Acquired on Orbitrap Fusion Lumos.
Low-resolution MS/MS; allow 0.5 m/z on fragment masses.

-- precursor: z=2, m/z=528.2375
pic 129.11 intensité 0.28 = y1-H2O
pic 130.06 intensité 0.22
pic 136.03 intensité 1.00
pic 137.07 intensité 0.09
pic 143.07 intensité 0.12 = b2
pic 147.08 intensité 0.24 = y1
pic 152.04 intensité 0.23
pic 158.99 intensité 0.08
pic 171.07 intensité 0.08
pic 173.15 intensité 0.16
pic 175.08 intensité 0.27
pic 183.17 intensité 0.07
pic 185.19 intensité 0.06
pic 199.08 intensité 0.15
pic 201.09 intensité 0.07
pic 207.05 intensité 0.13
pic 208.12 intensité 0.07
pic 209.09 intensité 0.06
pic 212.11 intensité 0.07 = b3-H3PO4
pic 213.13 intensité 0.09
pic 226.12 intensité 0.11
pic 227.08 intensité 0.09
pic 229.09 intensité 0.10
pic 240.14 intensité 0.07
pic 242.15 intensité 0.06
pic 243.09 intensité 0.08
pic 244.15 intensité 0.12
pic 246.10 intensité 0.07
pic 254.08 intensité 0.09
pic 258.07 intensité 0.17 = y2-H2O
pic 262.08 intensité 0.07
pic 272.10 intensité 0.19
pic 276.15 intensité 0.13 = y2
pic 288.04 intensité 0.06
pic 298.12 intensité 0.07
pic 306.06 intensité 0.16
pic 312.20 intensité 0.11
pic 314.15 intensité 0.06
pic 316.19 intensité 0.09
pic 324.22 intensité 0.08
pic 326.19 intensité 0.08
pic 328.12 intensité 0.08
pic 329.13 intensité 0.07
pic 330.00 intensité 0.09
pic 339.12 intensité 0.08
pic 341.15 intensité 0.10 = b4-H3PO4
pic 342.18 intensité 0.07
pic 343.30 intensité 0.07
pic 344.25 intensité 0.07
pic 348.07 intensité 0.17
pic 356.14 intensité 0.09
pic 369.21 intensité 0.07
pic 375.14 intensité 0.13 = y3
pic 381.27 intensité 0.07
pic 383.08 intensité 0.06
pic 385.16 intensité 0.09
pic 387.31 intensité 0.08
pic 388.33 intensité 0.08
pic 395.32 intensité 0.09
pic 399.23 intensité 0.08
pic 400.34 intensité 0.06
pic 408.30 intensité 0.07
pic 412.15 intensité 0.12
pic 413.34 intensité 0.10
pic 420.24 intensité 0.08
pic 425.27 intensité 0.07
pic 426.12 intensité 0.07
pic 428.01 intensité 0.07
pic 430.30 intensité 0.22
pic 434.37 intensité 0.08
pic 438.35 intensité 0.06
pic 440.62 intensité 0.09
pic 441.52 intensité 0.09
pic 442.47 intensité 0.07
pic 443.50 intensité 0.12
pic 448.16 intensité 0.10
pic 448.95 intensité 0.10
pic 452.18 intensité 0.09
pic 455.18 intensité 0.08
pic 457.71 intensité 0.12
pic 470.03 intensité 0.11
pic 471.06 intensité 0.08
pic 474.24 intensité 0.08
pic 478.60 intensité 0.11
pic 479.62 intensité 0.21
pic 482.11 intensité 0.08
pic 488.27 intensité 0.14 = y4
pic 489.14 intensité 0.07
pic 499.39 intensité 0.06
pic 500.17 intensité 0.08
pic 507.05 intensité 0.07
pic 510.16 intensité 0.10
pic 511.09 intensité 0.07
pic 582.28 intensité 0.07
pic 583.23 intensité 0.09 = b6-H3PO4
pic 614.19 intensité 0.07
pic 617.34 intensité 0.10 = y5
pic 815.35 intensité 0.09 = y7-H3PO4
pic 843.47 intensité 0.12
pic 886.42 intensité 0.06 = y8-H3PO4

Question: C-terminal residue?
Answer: Lysine, written K.

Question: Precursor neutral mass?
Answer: 1054.460 Da = 2 × (m/z − 1.00728).

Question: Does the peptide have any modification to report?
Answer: Yes. Mods: phosphorylation on S3.

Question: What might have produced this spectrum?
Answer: AAS(ph)EELVEK (secure, 99%)

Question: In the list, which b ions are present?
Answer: b2.

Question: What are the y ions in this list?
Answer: y1, y2, y3, y4 and y5.